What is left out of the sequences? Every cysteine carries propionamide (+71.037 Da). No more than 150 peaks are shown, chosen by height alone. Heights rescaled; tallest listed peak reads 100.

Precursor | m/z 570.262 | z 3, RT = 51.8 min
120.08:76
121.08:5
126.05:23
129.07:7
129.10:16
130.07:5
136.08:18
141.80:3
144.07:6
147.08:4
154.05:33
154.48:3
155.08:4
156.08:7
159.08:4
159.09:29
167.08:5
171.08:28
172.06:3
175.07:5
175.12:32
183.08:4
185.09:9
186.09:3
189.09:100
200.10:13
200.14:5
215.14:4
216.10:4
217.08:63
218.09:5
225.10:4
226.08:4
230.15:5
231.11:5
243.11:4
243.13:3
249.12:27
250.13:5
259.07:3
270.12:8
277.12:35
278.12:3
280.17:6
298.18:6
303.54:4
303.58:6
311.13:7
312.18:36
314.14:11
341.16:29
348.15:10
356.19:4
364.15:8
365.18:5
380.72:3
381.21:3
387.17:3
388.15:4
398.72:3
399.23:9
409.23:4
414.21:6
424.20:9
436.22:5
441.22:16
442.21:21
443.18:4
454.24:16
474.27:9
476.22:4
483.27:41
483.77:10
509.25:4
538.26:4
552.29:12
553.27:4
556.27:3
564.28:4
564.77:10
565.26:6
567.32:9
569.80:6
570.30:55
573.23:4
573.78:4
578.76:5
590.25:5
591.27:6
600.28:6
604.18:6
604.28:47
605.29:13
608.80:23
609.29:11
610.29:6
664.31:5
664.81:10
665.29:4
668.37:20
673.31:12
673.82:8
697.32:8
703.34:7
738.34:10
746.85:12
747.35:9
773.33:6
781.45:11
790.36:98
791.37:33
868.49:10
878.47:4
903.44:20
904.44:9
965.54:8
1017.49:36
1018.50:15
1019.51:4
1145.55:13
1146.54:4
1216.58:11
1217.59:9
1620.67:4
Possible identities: {"SEFEAQNIWYEHR": 0.99}
Molecular formula: C77H105N21O24; Calculated mass: 1707.7641 Da; Share of listed intensity explained: 59%; Taxon: Bos taurus; Neutral mass: 1707.764 Da
Ion assignments: 120.08 = imm F, 121.08 = imm F 13C, 136.08 = imm Y, 159.09 = imm W, 175.12 = y1, 189.09 = a2, 200.10 = internal AQ, 217.08 = b2, 218.09 = b2 13C, 243.11 = internal QN, 249.12 = internal EF-28, 250.13 = internal EF-28 13C, 277.12 = internal EF, 278.12 = internal EF 13C, 312.18 = y2, 314.14 = internal AQN, 348.15 = internal FEA, 364.15 = b3, 387.17 = y5-17^2+, 414.21 = internal NIW, 424.20 = y3-17, 441.22 = y3, 443.18 = internal EAQN, 476.22 = internal FEAQ, 564.77 = y8-17^2+, 600.28 = y9-17^2+, 604.28 = y4, 605.29 = y4 13C, 608.80 = y9^2+, 609.29 = y9^2+ 13C, 664.31 = y10-18^2+, 664.81 = y10-17^2+, 673.31 = y10^2+, 673.82 = y10^2+ 13C, 738.34 = y11-17^2+, 746.85 = y11^2+, 747.35 = y11^2+ 13C, 773.33 = y5-17, 790.36 = y5, 791.37 = y5 13C, 903.44 = y6, 904.44 = y6 13C, 1017.49 = y7, 1145.55 = y8, 1146.54 = y8 13C, 1216.58 = y9, 1217.59 = y9 13C

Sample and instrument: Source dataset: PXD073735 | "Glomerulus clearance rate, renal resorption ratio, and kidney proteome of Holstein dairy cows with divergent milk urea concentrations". Sample species: Bos taurus. Conditions of this sample: strain: German Holstein; material: kidney cortex and medulla; medium: total mixed ration, 15% crude protein. Protease: trypsin. Which instrument? Q Exactive HF.